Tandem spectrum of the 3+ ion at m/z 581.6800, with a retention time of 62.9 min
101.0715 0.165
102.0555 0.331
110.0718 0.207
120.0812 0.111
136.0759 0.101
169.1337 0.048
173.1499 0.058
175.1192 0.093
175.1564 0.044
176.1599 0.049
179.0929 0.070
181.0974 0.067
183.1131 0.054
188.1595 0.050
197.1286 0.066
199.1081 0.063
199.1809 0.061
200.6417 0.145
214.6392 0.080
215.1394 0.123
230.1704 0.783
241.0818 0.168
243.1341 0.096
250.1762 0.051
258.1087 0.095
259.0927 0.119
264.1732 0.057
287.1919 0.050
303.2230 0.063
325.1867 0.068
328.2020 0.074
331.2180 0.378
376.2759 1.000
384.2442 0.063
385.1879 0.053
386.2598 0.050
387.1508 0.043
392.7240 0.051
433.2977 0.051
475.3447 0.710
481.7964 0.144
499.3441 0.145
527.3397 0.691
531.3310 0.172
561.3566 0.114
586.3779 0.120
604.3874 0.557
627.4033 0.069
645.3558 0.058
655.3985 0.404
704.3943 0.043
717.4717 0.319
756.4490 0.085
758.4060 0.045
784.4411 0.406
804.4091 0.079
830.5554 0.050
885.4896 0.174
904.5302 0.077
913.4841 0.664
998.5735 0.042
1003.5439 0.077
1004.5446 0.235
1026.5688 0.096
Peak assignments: {"376.2759": "y1 +K[+229.1629]", "475.3447": "y2 +V", "604.3874": "y3 +E", "717.4717": "y4 +I", "830.5554": "y5 +I", "331.2180": "b1 +[+229.1629]-T", "527.3397": "b3 +PV", "655.3985": "b4 +Q", "784.4411": "b5 +E", "913.4841": "b6 +E", "1026.5688": "b7 +I", "586.3779": "y3-H2O", "303.2230": "a1", "499.3441": "a3", "627.4033": "a4", "756.4490": "a5", "885.4896": "a6", "998.5735": "a7", "169.1337": "PV-CO internal", "197.1286": "PV internal", "215.1394": "EI-CO internal", "241.0818": "EE-H2O internal", "243.1341": "EI internal", "258.1087": "QE internal", "259.0927": "EE internal", "325.1867": "PVQ internal", "387.1508": "QEE internal", "101.0715": "Q immonium", "102.0555": "E immonium", "230.1704": "tag ion"}
Leading candidate: [+229.1629]-TPVQEEIIEVK[+229.1629] [90%]
Modifications: a TMT 6/10/11-plex tag on the N-terminus and a TMT 6/10/11-plex tag on K11 | Error: -2.9 ppm | Backbone bonds with an ion: 9 of 10 | Source protein: Titin (Ttn, A2ASS6) | Residues: 10107-10117 | Measured neutral mass: 1742.018 Da | Order not fixed by the main ion series: P2-V3

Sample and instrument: Biological source: Mus musculus. Sample conditions: material: skeletal muscle. Proteins were subjected to digestion with trypsin. The mass spectrometer used for acquisition was Q Exactive HF.